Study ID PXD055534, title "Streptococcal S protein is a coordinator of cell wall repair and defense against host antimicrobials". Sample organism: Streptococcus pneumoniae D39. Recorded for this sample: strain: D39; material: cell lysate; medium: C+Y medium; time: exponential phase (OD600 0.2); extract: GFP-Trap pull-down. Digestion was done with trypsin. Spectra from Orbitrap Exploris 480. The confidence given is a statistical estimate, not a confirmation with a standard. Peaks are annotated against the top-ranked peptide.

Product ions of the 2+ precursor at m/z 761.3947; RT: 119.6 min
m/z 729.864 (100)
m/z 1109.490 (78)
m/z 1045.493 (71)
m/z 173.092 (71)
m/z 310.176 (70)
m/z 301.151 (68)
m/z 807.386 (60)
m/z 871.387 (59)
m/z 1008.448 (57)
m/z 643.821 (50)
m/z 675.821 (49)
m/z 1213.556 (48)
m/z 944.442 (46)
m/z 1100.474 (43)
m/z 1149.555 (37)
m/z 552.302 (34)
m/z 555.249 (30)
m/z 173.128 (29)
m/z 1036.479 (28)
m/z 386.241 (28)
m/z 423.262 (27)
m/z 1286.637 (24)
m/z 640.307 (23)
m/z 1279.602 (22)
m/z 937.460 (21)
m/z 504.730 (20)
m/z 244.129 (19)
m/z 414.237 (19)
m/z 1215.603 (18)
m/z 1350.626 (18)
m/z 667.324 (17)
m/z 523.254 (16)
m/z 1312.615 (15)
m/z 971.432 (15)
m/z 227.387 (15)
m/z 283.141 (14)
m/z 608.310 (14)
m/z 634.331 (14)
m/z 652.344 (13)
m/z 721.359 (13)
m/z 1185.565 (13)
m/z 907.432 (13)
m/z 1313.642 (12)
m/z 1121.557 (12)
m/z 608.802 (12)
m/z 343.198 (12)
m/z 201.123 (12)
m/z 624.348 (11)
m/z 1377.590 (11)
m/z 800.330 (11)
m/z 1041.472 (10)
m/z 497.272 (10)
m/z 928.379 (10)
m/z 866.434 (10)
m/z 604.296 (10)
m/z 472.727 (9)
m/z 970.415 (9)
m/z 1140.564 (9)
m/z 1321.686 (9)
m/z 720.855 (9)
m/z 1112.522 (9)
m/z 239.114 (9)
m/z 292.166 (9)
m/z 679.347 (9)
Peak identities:
604.296 y5
866.434 y7
937.460 y8
1321.686 y12
201.123 b2
1286.637 b12-H2O
173.128 a2
Peptide call: TVGDLVAYVEEQAK
Posterior probability: 90%
Lower-ranked matches: none close
Modified residues: none; Precursor mass error: +1.7 ppm; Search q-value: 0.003; Organism: Streptococcus pneumoniae